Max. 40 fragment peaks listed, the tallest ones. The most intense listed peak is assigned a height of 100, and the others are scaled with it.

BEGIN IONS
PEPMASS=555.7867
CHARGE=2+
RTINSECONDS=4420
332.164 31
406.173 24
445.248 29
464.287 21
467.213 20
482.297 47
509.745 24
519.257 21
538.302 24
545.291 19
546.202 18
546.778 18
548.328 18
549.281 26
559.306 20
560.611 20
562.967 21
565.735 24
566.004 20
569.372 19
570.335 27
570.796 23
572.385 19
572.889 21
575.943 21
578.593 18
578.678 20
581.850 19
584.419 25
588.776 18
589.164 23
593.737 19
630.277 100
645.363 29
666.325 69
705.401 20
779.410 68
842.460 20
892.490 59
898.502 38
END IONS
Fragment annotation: b3 (332.164); y3 (406.173); b4 (445.248); y4 (519.257); precursor-18^2 (546.778); y5 (666.325); b6 (705.401); y6 (779.410); b7 (842.460); y7 (892.490)
Plausible peptides:
- SMIIFIHSY [secure, 99%]
Chemical formula: C53H79N11O13S
Calculated monoisotopic mass: 1109.5580 Da
Precursor error: +0.8 ppm
Explained intensity: 32%
Bonds covered: 6 of 8
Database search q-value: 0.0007
Protein: RING finger protein 145 (RNF145, Q96MT1)
Location: 487-495
Species: Homo sapiens
Stretches of unproven order: S1-M2, S8-Y9

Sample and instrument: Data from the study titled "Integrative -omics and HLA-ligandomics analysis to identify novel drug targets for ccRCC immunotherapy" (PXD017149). Sampled organism(s): Homo sapiens. Conditions of this sample: material: kidney tumor tissue; clinical group: clear cell renal cell carcinoma. Digestion protocol: none (no protease). Instrument = LTQ Orbitrap; fragmentation = CID.